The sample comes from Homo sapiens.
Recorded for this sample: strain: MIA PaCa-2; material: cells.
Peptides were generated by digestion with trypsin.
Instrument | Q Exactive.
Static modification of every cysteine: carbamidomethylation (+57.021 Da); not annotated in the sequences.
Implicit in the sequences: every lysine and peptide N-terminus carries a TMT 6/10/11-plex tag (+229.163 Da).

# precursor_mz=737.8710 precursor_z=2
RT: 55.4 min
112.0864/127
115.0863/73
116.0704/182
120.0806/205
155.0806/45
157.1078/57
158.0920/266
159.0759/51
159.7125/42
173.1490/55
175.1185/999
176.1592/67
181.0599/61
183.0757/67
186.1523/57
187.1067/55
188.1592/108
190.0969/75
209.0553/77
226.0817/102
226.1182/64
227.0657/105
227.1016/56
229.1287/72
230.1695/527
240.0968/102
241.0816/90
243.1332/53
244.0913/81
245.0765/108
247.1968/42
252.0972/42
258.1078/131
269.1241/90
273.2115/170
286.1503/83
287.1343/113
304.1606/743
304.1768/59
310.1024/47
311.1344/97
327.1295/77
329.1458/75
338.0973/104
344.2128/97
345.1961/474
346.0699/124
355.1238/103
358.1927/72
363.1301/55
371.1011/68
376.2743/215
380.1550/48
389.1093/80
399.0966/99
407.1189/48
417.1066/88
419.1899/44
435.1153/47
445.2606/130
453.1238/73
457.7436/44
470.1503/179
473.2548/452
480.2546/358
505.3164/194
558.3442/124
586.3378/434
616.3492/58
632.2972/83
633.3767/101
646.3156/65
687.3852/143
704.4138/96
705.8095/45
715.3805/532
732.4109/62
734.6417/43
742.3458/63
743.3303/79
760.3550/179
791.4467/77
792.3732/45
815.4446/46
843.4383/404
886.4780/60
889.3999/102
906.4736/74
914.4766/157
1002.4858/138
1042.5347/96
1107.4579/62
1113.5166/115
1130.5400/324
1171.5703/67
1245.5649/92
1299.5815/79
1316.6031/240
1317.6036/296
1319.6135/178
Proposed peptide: DQLEQAQEER
Confidence: secure
Other candidates: none
Mods: only the fixed ones
Matched intensity: 55%
Bonds covered: 9 of 9
Precursor neutral mass: 1473.727 Da
Assigned peaks: Imm-R-NH3 112.0864 | y(1)-H2O+ 157.1078 | y(1)-NH3+ 158.0920 | y(1)+ 175.1185 | cleaved tag 230.1695 | int EQ-H2O 240.0968 | int LE 243.1332 | int EQ 258.1078 | y(2)-H2O+ 286.1503 | y(2)-NH3+ 287.1343 | y(2)+ 304.1606 | int EQA-H2O 311.1344 | int EQA 329.1458 | b(1)+ 345.1961 | a(2)+ 445.2606 | b(2)+ 473.2548 | a(3)+ 558.3442 | b(3)+ 586.3378 | y(5)+ 632.2972 | a(4)+ 687.3852 | b(4)+ 715.3805 | y(6)-H2O+ 742.3458 | y(6)-NH3+ 743.3303 | y(6)+ 760.3550 | a(5)+ 815.4446 | b(5)+ 843.4383 | a(6)+ 886.4780 | y(7)+ 889.3999 | b(6)+ 914.4766 | y(8)+ 1002.4858 | b(7)+ 1042.5347 | y(9)-NH3+ 1113.5166 | y(9)+ 1130.5400 | b(8)+ 1171.5703